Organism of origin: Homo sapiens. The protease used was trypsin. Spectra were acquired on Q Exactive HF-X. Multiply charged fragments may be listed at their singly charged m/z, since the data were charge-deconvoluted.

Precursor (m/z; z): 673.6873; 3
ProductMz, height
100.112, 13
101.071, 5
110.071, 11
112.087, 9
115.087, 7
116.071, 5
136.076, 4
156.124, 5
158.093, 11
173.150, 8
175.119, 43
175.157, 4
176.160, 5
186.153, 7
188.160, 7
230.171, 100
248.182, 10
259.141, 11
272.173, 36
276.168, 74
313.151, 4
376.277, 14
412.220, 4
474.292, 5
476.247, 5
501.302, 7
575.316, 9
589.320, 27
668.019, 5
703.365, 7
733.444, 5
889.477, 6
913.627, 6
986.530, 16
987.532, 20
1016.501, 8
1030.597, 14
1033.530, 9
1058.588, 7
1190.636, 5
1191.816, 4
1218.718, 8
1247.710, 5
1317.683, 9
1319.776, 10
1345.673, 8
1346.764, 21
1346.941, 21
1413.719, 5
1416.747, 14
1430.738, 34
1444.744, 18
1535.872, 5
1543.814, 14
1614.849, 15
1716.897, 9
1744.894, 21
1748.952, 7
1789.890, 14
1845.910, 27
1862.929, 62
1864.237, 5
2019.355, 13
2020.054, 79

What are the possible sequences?
(tmt)-PFDNSSRPSQVVAETR
Conf.: almost certain, 99%
Alternatives: none

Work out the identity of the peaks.
m/z 101.071: Imm-Q
m/z 112.087: Imm-R-NH3
m/z 158.093: y1-NH3
m/z 175.119: y1
m/z 230.171: whole tag
m/z 259.141: y2-NH3
m/z 276.168: y2
m/z 313.151: int(PSQ)
m/z 412.220: int(PSQV)
m/z 474.292: b2
m/z 476.247: y4
m/z 575.316: y5
m/z 589.320: b3
m/z 668.019: parent-NH3+++
m/z 703.365: b4
m/z 889.477: y8
m/z 986.530: y9
m/z 987.532: y9 isotope
m/z 1016.501: b7-NH3
m/z 1033.530: b7
m/z 1317.683: a10
m/z 1345.673: b10
m/z 1413.719: y13-NH3
m/z 1416.747: a11
m/z 1430.738: y13
m/z 1444.744: b11
m/z 1543.814: b12
m/z 1614.849: b13